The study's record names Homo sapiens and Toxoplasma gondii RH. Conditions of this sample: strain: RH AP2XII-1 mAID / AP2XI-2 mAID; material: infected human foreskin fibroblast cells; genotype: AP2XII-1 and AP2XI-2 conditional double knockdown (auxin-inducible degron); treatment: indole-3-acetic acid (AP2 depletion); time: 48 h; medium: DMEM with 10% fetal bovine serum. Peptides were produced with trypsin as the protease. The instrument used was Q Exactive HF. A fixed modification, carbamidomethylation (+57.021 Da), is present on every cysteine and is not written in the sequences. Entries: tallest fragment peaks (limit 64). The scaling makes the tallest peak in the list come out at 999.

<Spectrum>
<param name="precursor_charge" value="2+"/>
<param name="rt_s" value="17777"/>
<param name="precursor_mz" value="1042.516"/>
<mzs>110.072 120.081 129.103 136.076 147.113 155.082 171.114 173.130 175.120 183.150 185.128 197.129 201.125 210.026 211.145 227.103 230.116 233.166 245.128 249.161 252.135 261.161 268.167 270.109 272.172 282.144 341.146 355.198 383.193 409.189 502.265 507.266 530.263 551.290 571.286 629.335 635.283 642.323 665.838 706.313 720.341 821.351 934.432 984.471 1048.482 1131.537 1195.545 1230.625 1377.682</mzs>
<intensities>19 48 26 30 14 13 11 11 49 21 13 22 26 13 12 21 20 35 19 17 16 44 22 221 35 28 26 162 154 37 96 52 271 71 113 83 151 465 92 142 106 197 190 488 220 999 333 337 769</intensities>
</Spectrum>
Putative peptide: IFPGDIFVFNIDAPESM[+15.9949]R (confidence 99%)
Mods: oxidation on M17 | Monoisotopic mass: 2083.0085 Da | Cleavages seen: 9 of 17 | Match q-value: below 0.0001 | Protein: Ubiquitin carboxyl-terminal hydrolase family 2 protein (BN1205_083190, V4ZIR0) | Protein's organism: Toxoplasma gondii | Stretches of unproven order: I1-F2, P3-D5, I6-V8, D12-A13, P14-E15, S16-M17
Identified fragments: y1 at 175.120, y3 at 409.189, y5 at 635.283, y7 at 821.351, y8 at 934.432, y9 at 1048.482, y10 at 1195.545, b2 at 261.161, b5 at 530.263, y5-CH4SO at 571.286, y6-CH4SO at 642.323, y12-CH4SO at 1377.682, a2 at 233.166, a5 at 502.265, int PGD at 270.109, int PGDI at 383.193, int PGDIFV at 629.335, imm F at 120.081